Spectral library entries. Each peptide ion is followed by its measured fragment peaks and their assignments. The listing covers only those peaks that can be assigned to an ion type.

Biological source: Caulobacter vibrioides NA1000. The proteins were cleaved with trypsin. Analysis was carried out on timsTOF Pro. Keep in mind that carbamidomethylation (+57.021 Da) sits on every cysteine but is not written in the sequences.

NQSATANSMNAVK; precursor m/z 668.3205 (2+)
• 243.107 → 999 = b2
• 312.127 → 256 = b3-H2O
• 383.165 → 270 = b4-H2O
• 414.234 → 206 = y4-NH3
• 431.258 → 267 = y4
• 763.380 → 662 = y7
• 817.401 → 203 = y8-NH3
• 834.414 → 767 = y8
• 935.472 → 200 = y9
• 1006.495 → 311 = y10
• 1075.524 → 305 = y11-H2O
• 1093.550 → 686 = y11
ID confidence: confident, 99%

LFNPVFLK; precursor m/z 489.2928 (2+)
• 233.164 → 295 = a2
• 261.160 → 88 = b2
• 311.171 → 179 = internal NPV
• 344.197 → 123 = internal PVF
• 375.204 → 59 = b3
• 407.264 → 496 = y3
• 457.283 → 97 = internal PVFL
• 458.237 → 229 = internal FNPV
• 506.332 → 104 = y4
• 543.330 → 35 = a5
• 554.297 → 47 = b5-NH3
• 571.323 → 157 = b5
• 603.385 → 866 = y5
• 700.399 → 130 = y6-NH3
• 717.429 → 999 = y6
• 718.399 → 33 = b6
• 864.497 → 434 = y7
ID confidence: confident, 99%